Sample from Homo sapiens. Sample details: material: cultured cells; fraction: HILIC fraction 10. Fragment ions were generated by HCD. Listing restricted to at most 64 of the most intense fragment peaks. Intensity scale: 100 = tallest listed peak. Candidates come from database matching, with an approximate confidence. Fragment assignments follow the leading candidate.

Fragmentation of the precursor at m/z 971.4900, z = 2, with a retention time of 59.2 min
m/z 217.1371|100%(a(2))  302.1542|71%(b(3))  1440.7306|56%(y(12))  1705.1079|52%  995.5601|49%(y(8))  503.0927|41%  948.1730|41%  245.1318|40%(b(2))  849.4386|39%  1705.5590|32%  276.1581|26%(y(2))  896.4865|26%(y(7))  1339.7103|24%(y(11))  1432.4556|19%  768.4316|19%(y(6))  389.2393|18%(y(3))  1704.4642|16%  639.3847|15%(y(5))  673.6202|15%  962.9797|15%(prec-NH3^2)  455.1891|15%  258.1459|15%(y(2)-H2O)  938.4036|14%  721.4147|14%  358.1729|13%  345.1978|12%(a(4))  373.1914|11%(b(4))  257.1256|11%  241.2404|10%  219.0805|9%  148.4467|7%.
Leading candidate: MIGAQ[+0.9840]TDQTVQEHLIEK 70% / MIGAQTDQTVQEHLIEK with an M+1 precursor 30%
Source protein: Exportin-1 (XPO1, O14980); Protein positions: 640-656; Measured neutral mass: 1940.965 Da